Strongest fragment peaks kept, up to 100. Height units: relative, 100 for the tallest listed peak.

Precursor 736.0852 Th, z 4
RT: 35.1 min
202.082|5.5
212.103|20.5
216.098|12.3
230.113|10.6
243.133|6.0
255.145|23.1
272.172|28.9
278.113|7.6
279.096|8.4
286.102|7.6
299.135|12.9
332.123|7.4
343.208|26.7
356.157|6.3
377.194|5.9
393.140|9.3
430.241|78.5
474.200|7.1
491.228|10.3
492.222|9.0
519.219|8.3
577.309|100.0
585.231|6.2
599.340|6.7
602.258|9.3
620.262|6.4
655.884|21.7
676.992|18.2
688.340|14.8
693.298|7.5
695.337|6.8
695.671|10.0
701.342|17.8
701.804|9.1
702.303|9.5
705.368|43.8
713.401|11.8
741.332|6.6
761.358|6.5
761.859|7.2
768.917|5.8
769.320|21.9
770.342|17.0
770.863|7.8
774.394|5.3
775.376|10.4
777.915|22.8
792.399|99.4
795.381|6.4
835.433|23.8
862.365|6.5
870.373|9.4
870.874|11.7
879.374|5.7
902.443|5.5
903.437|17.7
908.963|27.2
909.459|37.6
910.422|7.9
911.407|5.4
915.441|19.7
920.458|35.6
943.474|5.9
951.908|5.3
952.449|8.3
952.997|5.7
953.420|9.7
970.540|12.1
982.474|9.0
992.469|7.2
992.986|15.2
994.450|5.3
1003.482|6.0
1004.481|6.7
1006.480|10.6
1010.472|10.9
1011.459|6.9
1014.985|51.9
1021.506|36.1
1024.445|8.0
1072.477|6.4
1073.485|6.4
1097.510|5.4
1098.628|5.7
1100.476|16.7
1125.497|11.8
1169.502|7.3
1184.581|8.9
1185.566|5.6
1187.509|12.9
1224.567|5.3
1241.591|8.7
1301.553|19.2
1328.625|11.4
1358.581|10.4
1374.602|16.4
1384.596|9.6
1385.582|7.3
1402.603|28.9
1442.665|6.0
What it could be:
#1 GGYDGYRPSFSNTPNSGYTQSQFSAPR (very strong)
Mods: none | Chemical formula: C128H181N37O44 | Calculated monoisotopic mass: 2940.3063 Da | Bonds covered: 19 of 26 | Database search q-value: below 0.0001 | Protein match: Caprin-1 (CAPRIN1, Q14444) | Location: 634-660 | Observed mass: 2940.312 Da
Labelled peaks: 272.17 -> y2, 343.21 -> y3, 430.24 -> y4, 577.31 -> y5, 705.37 -> y6, 792.40 -> y7, 920.46 -> y8, 1021.51 -> y9, 1241.59 -> y11, 1328.63 -> y12, 1442.67 -> y13, 278.11 -> b3, 393.14 -> b4, 769.32 -> b7, 1100.48 -> b10, 1187.51 -> b11, 1301.55 -> b12, 1402.60 -> b13, 701.80 -> b13(2+), 879.37 -> b17(2+), 255.15 -> y2-NH3, 688.34 -> y6-NH3, 774.39 -> y7-H2O, 775.38 -> y7-NH3, 902.44 -> y8-H2O, 903.44 -> y8-NH3, 1004.48 -> y9-NH3, 1224.57 -> y11-NH3, 761.36 -> y14-H2O(2+), 1169.50 -> b11-H2O, 1384.60 -> b13-H2O, 1385.58 -> b13-NH3, 741.33 -> b14-H2O(2+), 870.37 -> b17-H2O(2+), 870.87 -> b17-NH3(2+), 951.91 -> b18-H2O(2+), 1072.48 -> a10, 1374.60 -> a13, 202.08 -> int SN, 212.10 -> int PN, 216.10 -> int NT, 230.11 -> int TQ, 279.10 -> int YD, 299.14 -> int PNS, 356.16 -> int PNSG, 377.19 -> int GYR, 491.23 -> int QSQF, 492.22 -> int DGYR, 519.22 -> int PNSGY, 702.30 -> b13(2+) M+1, 761.86 -> y14-H2O(2+) M+1, 1073.49 -> a10 M+1

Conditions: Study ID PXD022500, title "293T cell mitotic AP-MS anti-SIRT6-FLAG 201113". The sample under study is from Homo sapiens. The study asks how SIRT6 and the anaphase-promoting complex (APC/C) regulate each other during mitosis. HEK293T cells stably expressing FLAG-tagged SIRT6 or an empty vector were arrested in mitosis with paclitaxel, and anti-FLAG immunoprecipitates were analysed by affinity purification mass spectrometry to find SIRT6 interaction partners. The sample: strain: HEK293T; material: cells; treatment: paclitaxel (mitotic arrest); time: mitosis; medium: DMEM with 10% fetal bovine serum; extract: anti-FLAG immunoprecipitation, in-gel digest. Enzyme: trypsin. MS2 spectra: HCD, acquired on Q Exactive HF.